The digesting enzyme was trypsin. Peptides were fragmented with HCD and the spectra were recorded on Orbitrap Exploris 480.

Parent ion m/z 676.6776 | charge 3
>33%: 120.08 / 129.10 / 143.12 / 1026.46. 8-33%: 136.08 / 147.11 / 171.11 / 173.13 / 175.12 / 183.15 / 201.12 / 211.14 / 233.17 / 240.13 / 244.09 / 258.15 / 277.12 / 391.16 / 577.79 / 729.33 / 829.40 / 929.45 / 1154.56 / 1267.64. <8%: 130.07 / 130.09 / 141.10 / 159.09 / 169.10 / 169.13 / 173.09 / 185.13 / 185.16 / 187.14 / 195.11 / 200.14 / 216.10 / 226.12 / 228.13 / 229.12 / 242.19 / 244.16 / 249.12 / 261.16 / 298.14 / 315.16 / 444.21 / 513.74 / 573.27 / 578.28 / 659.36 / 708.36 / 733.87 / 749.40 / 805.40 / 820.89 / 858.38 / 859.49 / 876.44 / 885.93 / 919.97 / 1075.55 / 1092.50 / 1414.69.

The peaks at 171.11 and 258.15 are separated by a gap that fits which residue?
Delta = 87.04; match: serine (S) (residue mass 87.03).

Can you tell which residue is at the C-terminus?
Arginine, i.e. R.

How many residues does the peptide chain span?
It has 18 residues.

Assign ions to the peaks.
y9 at 1026.46, a2 at 143.12, imm F at 120.08, b2 at 171.11, SI-CO internal at 173.13, y16 2+ at 929.45, NEF internal at 391.16, y10 at 1154.56, NE internal at 244.09, imm Y at 136.08, SI internal at 201.12, y1 at 175.12, y6 at 729.33, y14 2+ at 829.40, b3 at 258.15, b3-H2O at 240.13, EF internal at 277.12, y10 2+ at 577.79, FL-CO internal at 233.17, y11 at 1267.64, y7 at 858.38, SINE internal at 444.21, PA internal at 169.10, LK internal at 242.19, PA-CO internal at 141.10, EF-CO internal at 249.12, IN internal at 228.13, y9 2+ at 513.74, FL internal at 261.16, SIN internal at 315.16, y12 at 1414.69, y15 2+ at 885.93, IN-CO internal at 200.14, PAE internal at 298.14, y14-NH3 2+ at 820.89, NE-CO internal at 216.10

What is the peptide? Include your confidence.
AVSINEFLKPAEGGNYYR (prob. 99%)

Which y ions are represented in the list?
y1, y6, y7, y9, y10, y11, y12, y14, y15 and y16.

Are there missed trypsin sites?
No site was missed.

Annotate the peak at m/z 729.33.
m/z 729.33 is assigned as y6, that is, the last 6 residues (GGNYYR), charge 1+.

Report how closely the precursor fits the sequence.
Theory gives m/z 676.6777; the error is then -0.1 ppm.